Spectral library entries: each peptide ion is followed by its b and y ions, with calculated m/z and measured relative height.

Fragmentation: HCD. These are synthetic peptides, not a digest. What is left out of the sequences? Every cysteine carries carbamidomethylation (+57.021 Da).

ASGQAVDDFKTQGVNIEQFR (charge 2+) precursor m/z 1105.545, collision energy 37
(159.076 2539) b2
(175.119 3052) y1
(216.098 286) b3
(322.187 1321) y2
(344.156 5229) b4
(415.194 3787) b5
(450.246 4453) y3
(514.262 607) b6
(579.289 2927) y4
(629.289 309) b7
(692.373 1729) y5
(744.316 344) b8
(806.416 3567) y6
(891.384 357) b9
(905.484 1248) y7
(962.505 7949) y8
(1090.564 4907) y9
(1191.612 10000) y10
(1319.707 4043) y11
(1466.775 3965) y12
(1581.802 2301) y13
(1696.829 3013) y14
(1795.897 959) y15
(1866.934 522) y16

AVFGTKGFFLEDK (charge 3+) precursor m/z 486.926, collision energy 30
(147.113 1429) y1
(171.113 2810) b2
(252.637 68) y4++
(262.140 2776) y2
(318.181 69) b3
(326.171 147) y5++
(391.182 881) y3
(478.255 89) b9++
(492.263 1013) y8++
(504.266 1076) y4
(542.787 867) y9++
(571.298 3279) y10++
(604.345 77) b6
(644.832 10000) y11++
(651.335 818) y5
(694.366 292) y12++
(798.403 532) y6
(808.435 96) b8
(855.425 3289) y7
(983.520 697) y8
(1084.567 235) y9
(1141.589 187) y10

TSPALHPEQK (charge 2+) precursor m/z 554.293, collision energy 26
(147.113 164) y1
(189.087 845) b2
(275.171 299) y2
(357.177 199) b4
(376.208 67) y6++
(404.214 64) y3
(411.727 94) y7++
(460.253 10000) y8++
(470.261 200) b5
(501.267 1176) y4
(503.769 721) y9++
(607.320 416) b6
(638.326 761) y5
(751.410 406) y6
(822.447 331) y7
(833.415 211) b8
(919.500 1879) y8
(961.474 133) b9